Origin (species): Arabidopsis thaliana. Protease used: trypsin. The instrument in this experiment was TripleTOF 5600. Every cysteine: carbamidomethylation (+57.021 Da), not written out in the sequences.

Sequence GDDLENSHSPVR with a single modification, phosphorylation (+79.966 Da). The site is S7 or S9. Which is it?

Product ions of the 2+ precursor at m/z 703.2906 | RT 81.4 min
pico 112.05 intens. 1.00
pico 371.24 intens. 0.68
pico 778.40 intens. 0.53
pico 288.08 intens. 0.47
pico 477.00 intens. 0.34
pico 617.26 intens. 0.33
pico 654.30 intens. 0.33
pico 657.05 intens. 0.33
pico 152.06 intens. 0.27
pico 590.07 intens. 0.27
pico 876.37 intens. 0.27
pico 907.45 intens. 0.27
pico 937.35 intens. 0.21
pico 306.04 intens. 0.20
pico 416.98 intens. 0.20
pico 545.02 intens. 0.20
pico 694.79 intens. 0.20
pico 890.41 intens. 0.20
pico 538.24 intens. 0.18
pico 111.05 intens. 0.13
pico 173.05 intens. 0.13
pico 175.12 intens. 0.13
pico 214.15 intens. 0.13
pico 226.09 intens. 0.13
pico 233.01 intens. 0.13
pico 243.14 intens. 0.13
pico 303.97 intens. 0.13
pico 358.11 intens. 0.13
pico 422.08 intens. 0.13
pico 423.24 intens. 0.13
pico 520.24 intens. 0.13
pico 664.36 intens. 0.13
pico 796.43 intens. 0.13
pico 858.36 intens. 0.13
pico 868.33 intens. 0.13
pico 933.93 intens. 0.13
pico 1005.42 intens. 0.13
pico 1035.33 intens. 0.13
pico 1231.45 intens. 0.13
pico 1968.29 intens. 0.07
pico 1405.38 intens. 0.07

GDDLENSHS[Phospho]PVR, with S9 as the site. Looking at y(4) at 538.24 and b(8) at 868.33, the match is with S9, not with S7.

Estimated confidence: 0.95
What each peak is:
- 175.12: y(1)
- 371.24: y(3)
- 538.24: y(4)
- 876.37: y(7)
- 1005.42: y(8)
- 617.26: y(10) 2+
- 288.08: b(3)
- 868.33: b(8)
- 1035.33: b(9)
- 1231.45: b(11)
- 520.24: y(4)-H2O
- 664.36: y(6)-H3PO4
- 778.40: y(7)-H3PO4
- 858.36: y(7)-H2O
- 907.45: y(8)-H3PO4
- 937.35: b(9)-H3PO4
- 654.30: precursor-H3PO4 2+
- 694.79: precursor-NH3 2+